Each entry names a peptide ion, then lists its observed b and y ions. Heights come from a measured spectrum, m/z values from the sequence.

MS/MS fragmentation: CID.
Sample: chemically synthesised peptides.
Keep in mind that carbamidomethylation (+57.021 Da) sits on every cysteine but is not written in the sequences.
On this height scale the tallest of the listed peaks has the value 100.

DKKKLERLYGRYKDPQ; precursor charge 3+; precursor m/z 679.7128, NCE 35
<peaks>
897.50 (100) y14++;
898.55 (28) b7;
839.99 (26) b13++;
833.46 (25) y13++;
946.03 (19) b15++;
775.94 (16) b12++;
648.35 (15) y10++;
244.13 (13) y2;
863.44 (9) y7;
712.87 (8) y11++;
769.41 (8) y12++;
587.85 (6) b9++;
613.40 (6) b5;
742.45 (5) b6;
650.31 (4) y5;
616.36 (3) b10++;
506.32 (2) b8++;
570.30 (2) y9++;
806.42 (2) y6;
359.16 (1) y3;
371.73 (1) b6++;
372.22 (1) b3;
432.22 (1) y7++;
500.32 (1) b4
</peaks>

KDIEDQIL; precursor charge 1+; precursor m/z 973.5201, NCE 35
<peaks>
842.43 (100) b7;
601.28 (36) b5;
729.34 (13) b6;
486.26 (9) b4;
357.21 (3) b3;
488.27 (2) y4;
730.40 (1) y6
</peaks>

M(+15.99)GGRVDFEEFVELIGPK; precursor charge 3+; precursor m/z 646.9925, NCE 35
<peaks>
519.22 (100) b9++;
656.40 (99) y6;
763.35 (97) b13++;
755.47 (94) y7;
706.81 (93) b12++;
819.90 (89) b14++;
592.76 (72) b10++;
301.19 (71) y3;
902.53 (51) y8;
527.36 (43) y5;
1037.44 (36) b9;
454.70 (33) b8++;
848.41 (32) b15++;
414.27 (29) y4;
451.77 (22) y8++;
908.39 (22) b8;
1031.58 (18) y9;
779.35 (11) b7;
244.17 (10) y2;
632.28 (10) b6;
1184.50 (9) b10;
378.24 (8) y7++;
896.47 (8) y16++;
516.29 (5) y9++;
517.26 (5) b5;
390.18 (4) b7++;
580.81 (4) y10++;
761.40 (4) y13++;
867.96 (4) y15++;
259.13 (3) b5++;
418.19 (3) b4;
316.64 (2) b6++;
839.45 (2) y14++;
1160.62 (2) y10
</peaks>

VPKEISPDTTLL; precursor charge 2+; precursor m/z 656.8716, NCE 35
<peaks>
591.32 (100) b11++;
567.35 (43) b5;
746.39 (34) y7;
1068.56 (29) b10;
534.78 (25) b10++;
607.34 (16) y11++;
866.46 (11) b8;
967.51 (11) b9;
245.19 (6) y2;
484.26 (6) b9++;
325.22 (4) b3;
454.27 (4) b4;
988.52 (4) y9;
1116.61 (4) y10;
1181.64 (4) b11;
197.13 (3) b2;
447.28 (3) y4;
751.43 (2) b7;
859.48 (2) y8;
346.23 (1) y3;
562.31 (1) y5
</peaks>

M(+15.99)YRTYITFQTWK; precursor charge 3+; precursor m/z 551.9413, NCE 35
<peaks>
810.41 (100) y6;
473.23 (62) b7++;
709.37 (56) y5;
731.32 (54) b5;
422.70 (38) b6++;
844.40 (36) b6;
405.71 (33) y6++;
562.30 (30) y4;
366.16 (21) b5++;
462.25 (21) y7++;
543.78 (20) y8++;
355.19 (16) y5++;
434.24 (16) y3;
610.79 (14) b9++;
661.32 (13) b10++;
923.50 (12) y7;
945.45 (12) b7;
672.36 (8) y10++;
333.19 (7) y2;
754.36 (7) b11++;
467.21 (5) b3;
568.25 (4) b4;
753.89 (3) y11++;
281.65 (2) y4++;
284.63 (2) b4++;
311.11 (2) b2
</peaks>

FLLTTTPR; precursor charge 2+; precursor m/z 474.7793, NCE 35
<peaks>
688.40 (100) y6;
261.16 (53) b2;
575.31 (48) y5;
374.24 (25) b3;
576.34 (16) b5;
373.22 (12) y3;
344.70 (9) y6++;
272.17 (7) y2;
401.25 (3) y7++;
677.39 (3) b6;
801.48 (2) y7;
175.12 (1) y1
</peaks>

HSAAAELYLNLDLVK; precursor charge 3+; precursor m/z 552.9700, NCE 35
<peaks>
755.90 (100) b14++;
701.42 (80) y6;
478.75 (79) b9++;
422.20 (75) b8++;
680.34 (66) b7;
814.50 (49) y7;
535.77 (43) b10++;
489.29 (41) y8++;
706.36 (40) b13++;
843.40 (40) b8;
592.31 (36) b11++;
567.25 (31) b6;
474.29 (24) y4;
681.39 (23) y12++;
340.67 (21) b7++;
587.38 (16) y5;
977.57 (16) y8;
649.82 (15) b12++;
407.76 (13) y7++;
359.27 (8) y3;
246.18 (6) y2;
545.83 (6) y9++;
237.65 (3) y4++;
438.21 (3) b5;
956.48 (3) b9;
610.35 (2) y10++;
1070.53 (2) b10;
284.13 (1) b6++;
351.21 (1) y6++;
367.17 (1) b4
</peaks>

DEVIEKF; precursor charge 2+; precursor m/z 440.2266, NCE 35
<peaks>
635.38 (100) y5;
245.08 (77) b2;
423.22 (36) y3;
714.37 (15) b6;
166.09 (13) y1;
457.23 (12) b4;
357.69 (9) b6++;
382.71 (6) y6++;
318.19 (4) y5++;
294.18 (3) y2;
586.27 (2) b5
</peaks>